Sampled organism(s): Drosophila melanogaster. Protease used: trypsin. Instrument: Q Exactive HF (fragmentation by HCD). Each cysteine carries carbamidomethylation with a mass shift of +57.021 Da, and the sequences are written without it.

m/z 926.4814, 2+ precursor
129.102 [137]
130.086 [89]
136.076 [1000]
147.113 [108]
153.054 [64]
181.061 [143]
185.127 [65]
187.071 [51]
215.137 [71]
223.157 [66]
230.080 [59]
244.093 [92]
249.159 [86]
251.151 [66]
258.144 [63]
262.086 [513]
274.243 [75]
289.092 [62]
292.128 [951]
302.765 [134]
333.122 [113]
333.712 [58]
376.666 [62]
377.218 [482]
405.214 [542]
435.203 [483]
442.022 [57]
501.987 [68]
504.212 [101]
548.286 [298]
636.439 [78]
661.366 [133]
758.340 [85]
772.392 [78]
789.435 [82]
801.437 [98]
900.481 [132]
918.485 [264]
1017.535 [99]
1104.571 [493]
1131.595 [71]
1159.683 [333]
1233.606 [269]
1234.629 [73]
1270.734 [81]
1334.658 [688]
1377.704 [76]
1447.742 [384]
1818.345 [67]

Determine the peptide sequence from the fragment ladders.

Neutral mass 1850.948 Da (precursor m/z 926.4814, 2+).

y series, reading in from the C-terminus, initial value water plus a proton (19.018):
y1 147.113: +128.095 = K
y3 435.203: +288.090 = a gap, perhaps C(+57.02) + Q
y4 548.286: +113.083 = L/I
y5 661.366: +113.080 = L/I
y6 789.435: +128.069 = Q
y7 918.485: +129.050 = E
y8 1017.535: +99.050 = V
y9 1104.571: +87.036 = S
y10 1233.606: +129.035 = E
y11 1334.658: +101.052 = T
y12 1447.742: +113.084 = L/I
Last y ion to whole peptide (MH+): 404.21 = an open gap

For the b series, read from the N-terminus and start from a proton (1.007):
b 292.128: +291.121 = a gap, perhaps Q + Y
b 405.214: +113.086 = L/I

Partial sequence: {291.121}LLTESVEQLL{288.090}K. I and L are not distinguished.

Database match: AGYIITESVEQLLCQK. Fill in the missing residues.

291.121: AGY, 291.122 by calculation
288.090: C[+57.0215]Q, 288.089 by calculation
Peptide mass: 1850.945 Da (calculated).

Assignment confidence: very strong
Peak annotations: y1 (147.113); y3 (435.203); y4 (548.286); y5 (661.366); y6 (789.435); y7 (918.485); y8 (1017.535); y9 (1104.571); y10 (1233.606); y11 (1334.658); y12 (1447.742); b3 (292.128); b4 (405.214); y1-H2O (129.102); y1-NH3 (130.086); y2-NH3 (258.144); y6-NH3 (772.392); a4 (377.218); int IT (215.137); immonium Y (136.076)